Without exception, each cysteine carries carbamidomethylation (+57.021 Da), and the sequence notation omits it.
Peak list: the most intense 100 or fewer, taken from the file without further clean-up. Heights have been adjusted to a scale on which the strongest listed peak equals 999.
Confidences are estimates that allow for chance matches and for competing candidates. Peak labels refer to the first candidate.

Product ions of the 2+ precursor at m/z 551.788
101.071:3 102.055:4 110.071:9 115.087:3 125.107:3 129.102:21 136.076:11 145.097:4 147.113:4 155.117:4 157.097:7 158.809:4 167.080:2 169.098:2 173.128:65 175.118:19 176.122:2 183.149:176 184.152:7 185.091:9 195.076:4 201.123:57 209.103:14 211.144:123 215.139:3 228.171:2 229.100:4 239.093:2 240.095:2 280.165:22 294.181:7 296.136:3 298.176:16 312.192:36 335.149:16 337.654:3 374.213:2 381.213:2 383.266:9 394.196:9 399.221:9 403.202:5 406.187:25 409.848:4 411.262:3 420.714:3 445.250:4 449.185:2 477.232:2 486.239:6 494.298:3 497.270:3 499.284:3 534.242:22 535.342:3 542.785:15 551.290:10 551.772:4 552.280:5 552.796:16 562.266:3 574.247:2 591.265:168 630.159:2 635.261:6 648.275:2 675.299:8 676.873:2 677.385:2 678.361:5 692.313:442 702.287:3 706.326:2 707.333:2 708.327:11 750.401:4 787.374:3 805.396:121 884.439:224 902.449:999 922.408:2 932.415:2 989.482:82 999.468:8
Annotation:
101.071	immonium Q
157.097	int. SP-CO
167.080	int. SP-H2O
173.128	a(2)
175.118	y(1)
176.122	y(1) iso1
183.149	int. PL-CO
184.152	int. PL-CO iso1
185.091	int. SP
201.123	b(2)
211.144	int. PL
215.139	int. LT
280.165	b(3)-H2O
294.181	int. PLT-H2O
296.136	y(5)++
298.176	b(3)
312.192	int. PLT
335.149	y(2)
337.654	y(6)-H2O++
383.266	a(4)
394.196	y(7)-H2O++
399.221	int. SPLT
403.202	y(7)++
406.187	y(3)
411.262	b(4)
486.239	y(9)-H2O++
494.298	b(5)-H2O
497.270	int. PLTGQ
534.242	y(4)
542.785	parent-H2O++
591.265	y(5)
692.313	y(6)
805.396	y(7)
884.439	y(8)-H2O
902.449	y(8)
989.482	y(9)
First choice: LSPLTGQACR, almost certain, 99%
Formula: C45H79N15O15S; Calculated mass: 1101.5601 Da; Protein: A-kinase anchor protein 11 (AKAP11, Q9UKA4); Species: Homo sapiens; Order not shown by the fragments: none

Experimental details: Organism(s): Homo sapiens. The sample was digested using trypsin. Which instrument? Q Exactive Plus. Charge deconvolution was applied to those fragments whose charge was readable.